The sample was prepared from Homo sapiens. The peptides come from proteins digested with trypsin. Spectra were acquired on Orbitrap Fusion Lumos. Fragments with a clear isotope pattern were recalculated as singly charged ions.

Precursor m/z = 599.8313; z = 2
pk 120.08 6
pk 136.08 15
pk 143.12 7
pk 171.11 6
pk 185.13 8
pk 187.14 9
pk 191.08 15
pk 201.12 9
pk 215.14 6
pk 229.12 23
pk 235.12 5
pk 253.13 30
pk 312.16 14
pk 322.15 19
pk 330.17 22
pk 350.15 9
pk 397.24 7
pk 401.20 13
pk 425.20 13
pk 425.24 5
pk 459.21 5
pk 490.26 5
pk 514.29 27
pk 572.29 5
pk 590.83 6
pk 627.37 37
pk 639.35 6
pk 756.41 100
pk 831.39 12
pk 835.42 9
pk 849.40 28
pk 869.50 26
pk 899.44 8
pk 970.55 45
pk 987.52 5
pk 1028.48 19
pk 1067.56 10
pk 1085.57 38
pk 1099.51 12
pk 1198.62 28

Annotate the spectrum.
y6 756.41
y8 970.55
y9 1085.57
y5 627.37
y4 514.29
y7 869.50
b2 229.12
b3 330.17
b3-H2O 312.16
y3 401.20
y9-H2O 1067.56
a2 201.12
internal-TI-CO 187.14
y1 185.13
internal-TI 215.14
prec-H2O++ 590.83
b5 572.29
b4-H2O 425.24
internal-DTIE 459.21

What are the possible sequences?
IDTIEIITDR[Label:13C(6)15N(4)]
Probability correct: 99%

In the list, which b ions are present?
b2, b3 and b5.

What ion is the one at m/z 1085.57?
m/z 1085.57 represents y9, namely the last 9 residues (DTIEIITDR), charge 1+.